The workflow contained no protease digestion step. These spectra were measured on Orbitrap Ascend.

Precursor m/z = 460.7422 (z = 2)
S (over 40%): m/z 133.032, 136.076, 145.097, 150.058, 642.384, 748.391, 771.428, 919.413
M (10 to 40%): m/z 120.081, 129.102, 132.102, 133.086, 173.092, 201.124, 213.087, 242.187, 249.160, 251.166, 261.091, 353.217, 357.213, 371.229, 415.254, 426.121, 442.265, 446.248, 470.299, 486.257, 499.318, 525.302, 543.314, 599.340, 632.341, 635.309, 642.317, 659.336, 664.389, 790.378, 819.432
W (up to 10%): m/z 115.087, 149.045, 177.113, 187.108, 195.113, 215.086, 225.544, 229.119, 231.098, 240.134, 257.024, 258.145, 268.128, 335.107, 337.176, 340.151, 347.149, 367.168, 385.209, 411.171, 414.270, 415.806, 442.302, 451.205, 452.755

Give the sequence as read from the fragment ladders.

A precursor at m/z 460.7422 with charge 2+ means a neutral mass of 919.470 Da.

For the y series, read from the C-terminus and start from water plus a proton (19.018):
y1 150.058: +131.040 = M
y 635.309: +485.251 = a gap that this step does not resolve
y 748.391: +113.082 = L/I
y 819.432: +71.041 = A
From: last y ion; to: whole peptide (MH+); difference: 101.05 = T

b series | from N-terminus | start H+ (1.007):
b2 173.092: +172.085 = a gap consistent with A + T
b4 414.270: +241.178 = a gap consistent with K + L/I
b5 543.314: +129.044 = E
b6 642.384: +99.070 = V
b7 771.428: +129.044 = E
MH+ minus water minus the last b ion: 131.04 = M

Given the precursor mass, the b ion at 414.270 and the y ion at 635.309 break bonds that are 128.09 apart: K

Result: TALKEVEM, 919.468 Da (calculated). The steps do not tell L from I, so the letters chosen there are not shown by the ladders.

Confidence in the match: almost certain
Interpreted peaks: {"145.10": "a2", "748.39": "y6", "771.43": "b7", "150.06": "y1", "642.38": "b6", "261.09": "y2-H2O", "543.31": "b5", "173.09": "b2", "635.31": "y5", "819.43": "y7", "242.19": "LK internal", "371.23": "LKE internal", "470.30": "LKEV internal", "201.12": "EV-CO internal", "486.26": "KEVE internal", "442.27": "ALKE internal", "525.30": "b5-H2O", "353.22": "LKE-H2O internal", "357.21": "KEV internal", "414.27": "b4", "258.15": "KE internal", "240.13": "KE-H2O internal", "229.12": "EV internal"}